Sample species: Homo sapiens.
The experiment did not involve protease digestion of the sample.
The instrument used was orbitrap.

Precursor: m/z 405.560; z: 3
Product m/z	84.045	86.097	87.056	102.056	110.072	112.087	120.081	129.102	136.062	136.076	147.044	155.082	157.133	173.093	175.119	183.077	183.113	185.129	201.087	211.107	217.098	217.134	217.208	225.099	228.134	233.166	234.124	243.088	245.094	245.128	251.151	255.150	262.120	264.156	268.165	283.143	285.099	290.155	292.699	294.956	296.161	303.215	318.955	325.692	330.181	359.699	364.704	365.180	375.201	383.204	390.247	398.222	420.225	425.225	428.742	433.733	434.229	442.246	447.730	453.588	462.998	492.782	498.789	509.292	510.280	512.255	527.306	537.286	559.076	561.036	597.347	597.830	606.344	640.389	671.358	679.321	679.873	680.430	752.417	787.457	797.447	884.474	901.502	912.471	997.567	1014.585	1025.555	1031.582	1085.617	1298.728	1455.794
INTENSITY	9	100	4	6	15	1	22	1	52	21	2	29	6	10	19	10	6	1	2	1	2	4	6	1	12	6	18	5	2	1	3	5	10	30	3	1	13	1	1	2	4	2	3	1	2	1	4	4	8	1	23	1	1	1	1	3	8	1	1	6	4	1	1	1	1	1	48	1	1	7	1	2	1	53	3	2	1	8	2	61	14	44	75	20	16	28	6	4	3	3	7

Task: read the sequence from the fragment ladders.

The precursor appears at m/z 405.560 with charge 3+; its neutral mass is 1213.658 Da.

y series, read from the C-terminus, beginning at water plus a proton (19.018):
y1 175.119: +156.101 = R
y2 303.215: +128.096 = K
y3 390.247: +87.032 = S
y4 527.306: +137.059 = H
y5 640.389: +113.083 = L/I
y6 787.457: +147.068 = F
y7 901.502: +114.045 = N
y8 1014.585: +113.083 = L/I
y9 1085.617: +71.032 = A
Between the last y ion and the whole peptide (MH+): 129.05 = E

The matched sequence, EALNFLHSKR, has a theoretical mass of 1213.657 Da. The ladders do not distinguish L from I.

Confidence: 0.99
Annotation: 175.12 [y1], 303.22 [y2], 390.25 [y3], 527.31 [y4], 264.16 [y4^2+], 640.39 [y5], 787.46 [y6], 901.50 [y7], 1014.59 [y8], 1085.62 [y9], 201.09 [b2], 509.29 [y4-H2O], 510.28 [y4-NH3], 255.15 [y4-H2O^2+], 884.47 [y7-NH3], 442.25 [y7-H2O^2+], 997.57 [y8-NH3], 498.79 [y8-H2O^2+], 183.08 [b2-H2O], 296.16 [b3-H2O], 447.73 [b8-H2O^2+], 102.06 [a1], 173.09 [a2], 157.13 [internal-AL-CO], 185.13 [internal-AL], 225.10 [internal-HS], 228.13 [internal-LN], 234.12 [internal-NF-CO], 251.15 [internal-LH], 262.12 [internal-NF], 375.20 [internal-LNF], 398.22 [internal-FLH], 84.05 [immonium E-H2O], 86.10 [immonium L/I], 87.06 [immonium N], 110.07 [immonium H], 112.09 [immonium R-NH3], 120.08 [immonium F]